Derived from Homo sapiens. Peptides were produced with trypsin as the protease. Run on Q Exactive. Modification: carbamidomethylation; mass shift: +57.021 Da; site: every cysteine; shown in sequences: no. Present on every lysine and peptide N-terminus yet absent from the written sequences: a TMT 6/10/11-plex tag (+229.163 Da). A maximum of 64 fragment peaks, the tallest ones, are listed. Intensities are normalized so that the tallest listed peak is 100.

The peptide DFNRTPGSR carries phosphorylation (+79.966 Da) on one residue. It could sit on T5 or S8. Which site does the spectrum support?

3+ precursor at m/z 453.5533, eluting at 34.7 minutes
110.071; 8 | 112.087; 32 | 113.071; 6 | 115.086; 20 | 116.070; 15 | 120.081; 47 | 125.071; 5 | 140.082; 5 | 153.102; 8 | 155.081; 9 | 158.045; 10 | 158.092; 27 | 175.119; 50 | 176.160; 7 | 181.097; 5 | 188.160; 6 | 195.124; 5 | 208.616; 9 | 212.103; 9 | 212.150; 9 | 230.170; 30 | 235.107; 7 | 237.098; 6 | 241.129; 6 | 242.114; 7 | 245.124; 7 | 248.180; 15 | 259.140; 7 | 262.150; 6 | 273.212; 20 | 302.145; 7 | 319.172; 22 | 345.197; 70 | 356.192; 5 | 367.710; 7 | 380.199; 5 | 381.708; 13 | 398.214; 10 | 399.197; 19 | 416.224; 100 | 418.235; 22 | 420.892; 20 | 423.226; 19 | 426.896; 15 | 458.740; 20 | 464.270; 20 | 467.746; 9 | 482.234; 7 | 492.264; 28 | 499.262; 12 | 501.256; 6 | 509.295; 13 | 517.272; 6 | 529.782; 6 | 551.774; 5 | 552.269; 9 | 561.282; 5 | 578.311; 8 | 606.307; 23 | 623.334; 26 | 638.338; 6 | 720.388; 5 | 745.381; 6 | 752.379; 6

The site that agrees with y4 2+ at 208.616, y3 at 319.172 and y4 at 416.224 is T5 and not S8. The site turns out to be T5: DFNRT[Phospho]PGSR.

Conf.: high, 99%
Assignments: {"R-NH3 immonium": 112.087, "F immonium": 120.081, "int. PG": 155.081, "y1-NH3": 158.092, "y1": 175.119, "y4 2+": 208.616, "cleaved tag": 230.170, "int. PGS": 242.114, "y2-NH3": 245.124, "y2": 262.150, "y3-NH3": 302.145, "y3": 319.172, "b1": 345.197, "b4 2+": 381.708, "y4-H2O": 398.214, "y4-NH3": 399.197, "y4": 416.224, "precursor-H3PO4 3+": 420.892, "b5-H3PO4 2+": 423.226, "y8-H3PO4 2+": 458.740, "a2": 464.270, "b2": 492.264, "y5-H3PO4": 499.262, "a3": 578.311, "b3": 606.307, "b4-NH3": 745.381}